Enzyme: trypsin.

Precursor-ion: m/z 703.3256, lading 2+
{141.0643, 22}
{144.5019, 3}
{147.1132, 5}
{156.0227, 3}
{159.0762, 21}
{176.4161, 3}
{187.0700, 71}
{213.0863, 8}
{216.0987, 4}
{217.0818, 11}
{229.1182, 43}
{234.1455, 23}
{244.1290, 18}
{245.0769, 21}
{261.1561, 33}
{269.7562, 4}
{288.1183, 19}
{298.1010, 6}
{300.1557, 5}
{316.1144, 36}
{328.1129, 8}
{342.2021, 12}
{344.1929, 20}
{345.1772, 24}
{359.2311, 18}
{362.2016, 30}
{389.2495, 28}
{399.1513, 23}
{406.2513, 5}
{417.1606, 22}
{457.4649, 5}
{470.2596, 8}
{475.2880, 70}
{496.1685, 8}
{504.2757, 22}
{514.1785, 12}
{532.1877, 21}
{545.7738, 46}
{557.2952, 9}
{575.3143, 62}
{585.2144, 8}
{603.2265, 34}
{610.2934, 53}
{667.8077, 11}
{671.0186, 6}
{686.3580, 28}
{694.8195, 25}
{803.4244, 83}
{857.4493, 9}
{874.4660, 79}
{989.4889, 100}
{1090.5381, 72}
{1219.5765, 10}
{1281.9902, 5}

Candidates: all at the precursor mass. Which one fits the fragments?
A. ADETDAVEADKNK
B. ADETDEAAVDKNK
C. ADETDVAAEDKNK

A, sequence ADETDAVEADKNK.

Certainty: 0.99
Annotation: 989.4889 [y9+] | 803.4244 [y7+] | 874.4660 [y8+] | 1090.5381 [y10+] | 187.0700 [b2+] | 575.3143 [y5+] | 610.2934 [y11++] | 545.7738 [y10++] | 229.1182 [int(VE)] | 316.1144 [b3+] | 603.2265 [b6+] | 261.1561 [y2+] | 389.2495 [y3+] | 694.8195 [precursor-NH3++] | 399.1513 [b4-H2O+] | 504.2757 [y4+] | 417.1606 [b4+] | 532.1877 [b5+] | 245.0769 [int(DE)] | 159.0762 [a2+] | 288.1183 [a3+] | 244.1290 [y2-NH3+] | 514.1785 [b5-H2O+] | 217.0818 [int(TD)] | 667.8077 [y12++] | 1219.5765 [y11+] | 585.2144 [b6-H2O+] | 298.1010 [b3-H2O+] | 147.1132 [y1+] | 300.1557 [int(AVE)]